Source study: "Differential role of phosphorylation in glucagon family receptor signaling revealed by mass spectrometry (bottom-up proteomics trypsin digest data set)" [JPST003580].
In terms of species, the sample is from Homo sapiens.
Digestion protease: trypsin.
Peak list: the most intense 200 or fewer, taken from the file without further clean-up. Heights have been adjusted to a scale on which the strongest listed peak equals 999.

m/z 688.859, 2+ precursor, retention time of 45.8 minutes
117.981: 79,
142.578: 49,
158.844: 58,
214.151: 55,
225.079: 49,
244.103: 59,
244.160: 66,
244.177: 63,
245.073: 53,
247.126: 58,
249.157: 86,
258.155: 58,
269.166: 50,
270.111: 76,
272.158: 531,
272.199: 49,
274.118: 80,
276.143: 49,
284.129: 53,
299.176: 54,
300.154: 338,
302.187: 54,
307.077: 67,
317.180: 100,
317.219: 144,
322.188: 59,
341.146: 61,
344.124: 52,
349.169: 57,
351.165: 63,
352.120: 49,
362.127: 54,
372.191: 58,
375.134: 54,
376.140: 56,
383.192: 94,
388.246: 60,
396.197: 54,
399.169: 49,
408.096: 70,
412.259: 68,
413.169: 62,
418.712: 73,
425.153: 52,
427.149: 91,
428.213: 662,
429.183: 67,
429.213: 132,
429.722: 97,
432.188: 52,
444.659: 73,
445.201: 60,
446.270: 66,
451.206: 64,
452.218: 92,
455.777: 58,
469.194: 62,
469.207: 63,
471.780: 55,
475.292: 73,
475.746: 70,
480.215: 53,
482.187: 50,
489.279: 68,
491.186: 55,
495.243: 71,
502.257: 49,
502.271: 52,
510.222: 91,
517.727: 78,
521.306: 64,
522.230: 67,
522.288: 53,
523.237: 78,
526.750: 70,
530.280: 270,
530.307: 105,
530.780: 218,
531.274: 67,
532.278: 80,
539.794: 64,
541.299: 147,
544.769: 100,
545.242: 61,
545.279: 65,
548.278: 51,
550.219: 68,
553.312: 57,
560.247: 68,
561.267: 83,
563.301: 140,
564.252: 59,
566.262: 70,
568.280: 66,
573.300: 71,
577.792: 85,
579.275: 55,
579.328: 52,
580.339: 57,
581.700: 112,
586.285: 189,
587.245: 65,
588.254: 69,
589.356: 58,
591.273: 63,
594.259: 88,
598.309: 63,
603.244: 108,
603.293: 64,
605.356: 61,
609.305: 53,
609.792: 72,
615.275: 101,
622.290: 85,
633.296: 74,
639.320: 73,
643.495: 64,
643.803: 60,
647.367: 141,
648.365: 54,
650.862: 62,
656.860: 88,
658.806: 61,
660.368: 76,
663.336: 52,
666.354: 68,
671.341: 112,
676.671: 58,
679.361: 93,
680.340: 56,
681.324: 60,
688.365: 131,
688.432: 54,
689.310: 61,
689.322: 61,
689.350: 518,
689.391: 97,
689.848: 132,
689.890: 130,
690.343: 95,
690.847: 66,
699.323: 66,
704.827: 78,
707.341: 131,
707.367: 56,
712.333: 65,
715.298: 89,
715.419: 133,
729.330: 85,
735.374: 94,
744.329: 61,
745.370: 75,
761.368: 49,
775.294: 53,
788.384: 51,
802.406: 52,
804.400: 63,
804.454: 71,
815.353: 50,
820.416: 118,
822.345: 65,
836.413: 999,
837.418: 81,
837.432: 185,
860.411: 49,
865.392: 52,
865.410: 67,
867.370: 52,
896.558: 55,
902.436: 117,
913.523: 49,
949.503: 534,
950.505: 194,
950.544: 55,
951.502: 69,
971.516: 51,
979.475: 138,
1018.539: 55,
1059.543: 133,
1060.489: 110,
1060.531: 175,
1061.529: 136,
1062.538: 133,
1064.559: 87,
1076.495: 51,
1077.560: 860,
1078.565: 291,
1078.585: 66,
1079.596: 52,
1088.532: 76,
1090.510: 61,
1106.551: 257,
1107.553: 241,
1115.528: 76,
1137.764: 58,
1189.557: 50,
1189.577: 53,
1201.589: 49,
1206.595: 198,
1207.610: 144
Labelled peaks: 317.22 y3, 836.41 y7, 418.71 y7^2, 949.50 y8, 1077.56 y9, 1206.60 y10, 300.15 b2, 428.21 b3, 541.30 b4, 1060.49 b8, 1059.54 y9-H2O, 1060.53 y9-NH3, 530.28 y9-H2O^2, 1189.58 y10-NH3, 671.34 b5-NH3, 272.16 a2, 680.34 prec-NH3^2, 429.21 b3 isotope, 530.78 y9-H2O^2 isotope, 837.42 y7 isotope, 950.51 y8 isotope, 951.50 y8 2nd isotope, 1061.53 y9-NH3 isotope, 1062.54 y9-NH3 2nd isotope, 1078.57 y9 isotope
Match: (cam)-LEQLFQDEVAK, 0.85; none of these, 0.15
Modifications: carbamidomethylation on the N-terminus
Molecular formula: C61H97N15O21
Theoretical neutral mass: 1375.6983 Da
Bond coverage: 5 of 10
Source protein: Plectin (PLEC, Q15149)
Observed mass: 1375.703 Da